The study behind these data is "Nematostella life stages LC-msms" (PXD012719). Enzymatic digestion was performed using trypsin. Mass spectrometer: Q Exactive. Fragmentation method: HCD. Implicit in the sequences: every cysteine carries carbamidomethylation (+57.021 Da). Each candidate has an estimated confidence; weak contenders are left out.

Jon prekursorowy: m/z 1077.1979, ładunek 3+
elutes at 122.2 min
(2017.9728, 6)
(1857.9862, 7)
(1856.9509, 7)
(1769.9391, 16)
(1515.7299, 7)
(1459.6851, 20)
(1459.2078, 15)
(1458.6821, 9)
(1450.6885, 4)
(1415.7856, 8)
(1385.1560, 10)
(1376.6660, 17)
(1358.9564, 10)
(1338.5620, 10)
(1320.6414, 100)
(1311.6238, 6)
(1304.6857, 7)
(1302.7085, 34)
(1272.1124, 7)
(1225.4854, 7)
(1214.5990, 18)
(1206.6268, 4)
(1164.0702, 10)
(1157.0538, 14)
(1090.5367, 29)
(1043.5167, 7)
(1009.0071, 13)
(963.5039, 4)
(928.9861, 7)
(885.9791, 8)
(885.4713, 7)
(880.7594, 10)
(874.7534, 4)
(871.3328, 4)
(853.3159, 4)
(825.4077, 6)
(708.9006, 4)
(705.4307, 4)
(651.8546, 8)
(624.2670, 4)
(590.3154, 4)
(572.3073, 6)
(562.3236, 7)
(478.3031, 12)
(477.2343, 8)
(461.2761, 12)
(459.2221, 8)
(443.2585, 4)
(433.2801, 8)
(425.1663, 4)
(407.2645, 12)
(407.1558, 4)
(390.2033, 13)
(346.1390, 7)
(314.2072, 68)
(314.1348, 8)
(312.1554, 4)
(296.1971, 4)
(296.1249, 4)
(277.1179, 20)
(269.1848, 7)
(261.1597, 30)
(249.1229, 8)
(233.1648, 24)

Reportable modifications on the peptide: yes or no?
No modification to report.

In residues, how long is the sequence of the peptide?
28 residues.

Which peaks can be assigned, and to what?
233.1648: internal LF-CO
249.1229: internal TF
261.1597: internal LF
277.1179: internal FE
296.1249: internal PDT-H2O
296.1971: b_3-H2O
314.1348: internal PDT
314.2072: b_3
390.2033: internal LFE
407.2645: y_3
433.2801: a_4
443.2585: b_4-H2O
461.2761: b_4
478.3031: y_4
562.3236: a_5
572.3073: b_5-H2O
590.3154: b_5
624.2670: internal PDTFY
651.8546: y_12 2+
705.4307: y_7
885.4713: y_16 2+
885.9791: y_16 2+ iso1
928.9861: y_17 2+
963.5039: y_9
1009.0071: y_18 2+
1090.5367: y_19 2+
1164.0702: y_20 2+
1214.5990: y_21 2+
1272.1124: y_22 2+
1302.7085: y_12
1311.6238: y_23-H2O 2+
1320.6414: y_23 2+
1376.6660: b_24 2+
1385.1560: y_24 2+
1415.7856: y_13
1458.6821: y_25 2+
1769.9391: y_16
1856.9509: y_17

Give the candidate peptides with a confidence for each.
- SILFEPDTFYCSPQELPNKEEGAVAFLK [near certain]